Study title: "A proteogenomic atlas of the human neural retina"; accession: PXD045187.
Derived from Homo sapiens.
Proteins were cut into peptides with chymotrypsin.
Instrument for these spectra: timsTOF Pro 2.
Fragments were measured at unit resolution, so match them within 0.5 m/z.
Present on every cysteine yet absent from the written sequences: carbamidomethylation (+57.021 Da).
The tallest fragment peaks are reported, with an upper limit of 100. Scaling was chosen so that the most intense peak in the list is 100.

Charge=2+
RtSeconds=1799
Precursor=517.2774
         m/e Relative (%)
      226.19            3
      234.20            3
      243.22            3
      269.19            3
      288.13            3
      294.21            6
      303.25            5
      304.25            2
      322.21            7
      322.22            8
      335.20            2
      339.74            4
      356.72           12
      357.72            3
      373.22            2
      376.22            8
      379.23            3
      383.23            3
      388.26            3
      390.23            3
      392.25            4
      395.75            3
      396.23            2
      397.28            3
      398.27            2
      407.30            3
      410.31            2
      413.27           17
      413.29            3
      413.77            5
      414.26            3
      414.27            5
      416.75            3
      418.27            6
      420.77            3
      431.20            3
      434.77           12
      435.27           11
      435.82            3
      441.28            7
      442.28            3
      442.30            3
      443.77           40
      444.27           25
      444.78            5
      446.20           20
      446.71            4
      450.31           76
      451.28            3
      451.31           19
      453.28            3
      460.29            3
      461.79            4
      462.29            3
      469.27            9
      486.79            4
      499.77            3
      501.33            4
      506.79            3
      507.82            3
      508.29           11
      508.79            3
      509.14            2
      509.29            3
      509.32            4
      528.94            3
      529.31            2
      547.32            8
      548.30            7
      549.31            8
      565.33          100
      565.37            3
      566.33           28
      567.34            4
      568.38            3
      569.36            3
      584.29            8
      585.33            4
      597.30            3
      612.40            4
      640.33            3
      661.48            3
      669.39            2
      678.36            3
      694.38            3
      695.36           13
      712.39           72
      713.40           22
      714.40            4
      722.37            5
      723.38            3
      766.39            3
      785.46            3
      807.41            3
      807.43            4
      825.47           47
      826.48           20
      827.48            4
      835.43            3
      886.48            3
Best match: [-17.0265]-QPLFDKRF
Match confidence: 99%
Calculated monoisotopic mass: 1032.5393 Da
Precursor error: +0.9 ppm
Intensity explained: 51%
Bond coverage: 5 of 7
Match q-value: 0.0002
Order not fixed by the main ion series: Q1-P2, K6-R7
Peak annotations:
  565.33 y(4)
  450.31 y(3)
  712.39 y(5)
  825.47 y(6)
  713.40 y(5) iso1
  826.48 y(6) iso1
  413.27 y(6)^2
  695.36 b(6)-NH3 or y(5)-NH3
  434.77 b(7)^2
  356.72 y(5)^2 or b(6)^2
  508.29 prec-H2O^2
  469.27 b(4)
  584.29 b(5)
  547.32 y(4)-H2O
  294.21 a(3)
  807.43 y(6)-H2O